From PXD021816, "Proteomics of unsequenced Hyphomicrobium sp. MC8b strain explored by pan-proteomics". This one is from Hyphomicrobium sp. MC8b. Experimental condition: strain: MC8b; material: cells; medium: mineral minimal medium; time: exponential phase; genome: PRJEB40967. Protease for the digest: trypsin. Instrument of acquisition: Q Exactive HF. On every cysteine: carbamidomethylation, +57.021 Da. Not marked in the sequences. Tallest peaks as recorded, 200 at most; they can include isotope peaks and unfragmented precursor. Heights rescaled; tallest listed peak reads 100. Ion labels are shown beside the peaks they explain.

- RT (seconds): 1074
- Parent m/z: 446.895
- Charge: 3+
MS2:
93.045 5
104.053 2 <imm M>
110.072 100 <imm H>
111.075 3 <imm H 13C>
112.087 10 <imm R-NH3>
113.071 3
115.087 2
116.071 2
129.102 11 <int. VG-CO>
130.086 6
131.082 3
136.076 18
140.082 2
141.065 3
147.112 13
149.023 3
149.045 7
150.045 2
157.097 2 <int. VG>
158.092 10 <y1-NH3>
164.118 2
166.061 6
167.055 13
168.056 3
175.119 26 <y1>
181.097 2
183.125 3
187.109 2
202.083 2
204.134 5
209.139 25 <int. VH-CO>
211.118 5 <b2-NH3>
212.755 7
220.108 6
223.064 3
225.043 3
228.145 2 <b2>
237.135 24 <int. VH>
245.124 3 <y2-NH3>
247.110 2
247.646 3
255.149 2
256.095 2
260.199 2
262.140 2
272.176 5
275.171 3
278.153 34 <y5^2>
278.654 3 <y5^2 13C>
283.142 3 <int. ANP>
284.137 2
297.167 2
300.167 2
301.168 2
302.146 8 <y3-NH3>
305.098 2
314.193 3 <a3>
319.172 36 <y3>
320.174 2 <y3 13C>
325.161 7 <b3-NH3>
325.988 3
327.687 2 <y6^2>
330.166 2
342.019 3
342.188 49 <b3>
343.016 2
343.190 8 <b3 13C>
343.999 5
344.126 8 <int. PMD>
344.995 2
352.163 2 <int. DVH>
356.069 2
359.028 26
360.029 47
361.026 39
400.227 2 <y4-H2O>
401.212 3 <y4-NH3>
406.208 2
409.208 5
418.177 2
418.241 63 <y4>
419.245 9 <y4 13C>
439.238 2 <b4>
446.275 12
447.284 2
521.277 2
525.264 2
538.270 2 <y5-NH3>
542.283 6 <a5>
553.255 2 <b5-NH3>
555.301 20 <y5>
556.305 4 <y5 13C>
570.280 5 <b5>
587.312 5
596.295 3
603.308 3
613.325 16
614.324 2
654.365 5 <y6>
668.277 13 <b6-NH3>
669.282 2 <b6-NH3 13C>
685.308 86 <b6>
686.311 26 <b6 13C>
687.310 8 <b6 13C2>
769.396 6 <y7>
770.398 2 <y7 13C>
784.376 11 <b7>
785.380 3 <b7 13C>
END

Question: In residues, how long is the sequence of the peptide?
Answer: 12 residues long.

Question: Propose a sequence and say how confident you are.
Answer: RANPMDVHVGSR [almost certain]

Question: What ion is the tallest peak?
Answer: Identity of m/z 110.072: imm H - the immonium ion of histidine.

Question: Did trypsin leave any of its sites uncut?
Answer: The chain stayed uncut after R1, which makes 1.

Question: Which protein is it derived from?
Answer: Transcriptional regulator, contains XRE-family HTH domain (SAMN04488557_3454, A0A1I7NTL3, Hyphomicrobium facile), residues 22 to 33; the same sequence is also encoded elsewhere (other genes: 1).

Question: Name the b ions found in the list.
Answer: b2, b3, b4, b5, b6 and b7.